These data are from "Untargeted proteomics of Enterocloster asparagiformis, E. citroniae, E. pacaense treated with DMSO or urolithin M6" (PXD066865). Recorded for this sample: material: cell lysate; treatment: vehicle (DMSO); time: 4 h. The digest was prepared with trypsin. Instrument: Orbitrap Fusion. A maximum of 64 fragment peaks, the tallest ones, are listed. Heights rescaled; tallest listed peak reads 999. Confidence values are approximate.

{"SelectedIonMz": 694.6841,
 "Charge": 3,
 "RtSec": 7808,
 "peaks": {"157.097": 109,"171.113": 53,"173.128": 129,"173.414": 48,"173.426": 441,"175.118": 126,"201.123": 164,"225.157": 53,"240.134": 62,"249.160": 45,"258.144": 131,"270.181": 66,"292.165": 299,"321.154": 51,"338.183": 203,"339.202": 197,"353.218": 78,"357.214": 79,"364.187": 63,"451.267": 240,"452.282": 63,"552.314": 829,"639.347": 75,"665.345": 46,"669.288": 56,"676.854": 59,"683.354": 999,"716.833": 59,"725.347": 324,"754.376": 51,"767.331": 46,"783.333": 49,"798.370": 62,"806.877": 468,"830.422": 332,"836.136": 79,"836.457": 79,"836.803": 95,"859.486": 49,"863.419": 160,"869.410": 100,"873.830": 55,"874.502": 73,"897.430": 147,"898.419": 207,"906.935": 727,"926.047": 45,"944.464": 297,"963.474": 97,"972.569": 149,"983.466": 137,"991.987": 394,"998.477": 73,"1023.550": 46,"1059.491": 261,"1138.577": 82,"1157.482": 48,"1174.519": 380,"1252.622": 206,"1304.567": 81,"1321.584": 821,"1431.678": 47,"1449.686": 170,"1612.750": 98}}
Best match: VGISIYKFDDNFMTLYR 0.99
Modified residues: none; Theoretical neutral mass: 2081.0292 Da; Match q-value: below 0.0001; Order taken from the database: none
Peak annotations: b2 157.097, internal GI 171.113, internal IS-28 173.128, y1 175.118, internal IS 201.123, internal GIS-18 240.134, internal GIS 258.144, b3 270.181, internal YK 292.165, y2-17 321.154, y2 338.183, b4-18 339.202, b4 357.214, internal SIY 364.187, y3 451.267, b5-18 452.282, y4 552.314, y5-18 665.345, y5 683.354, y11-17(2+) 716.833, y11(2+) 725.347, y12-17(2+) 798.370, y12(2+) 806.877, y6 830.422, y13(2+) 863.419, y14-17(2+) 898.419, y14(2+) 906.935, y7 944.464, y15(2+) 963.474, y16-17(2+) 983.466, y16(2+) 991.987, b9 1023.550, y8 1059.491, b10 1138.577, y9-17 1157.482, y9 1174.519, b11 1252.622, y10-17 1304.567, y10 1321.584, y11-18 1431.678, y11 1449.686, y12 1612.750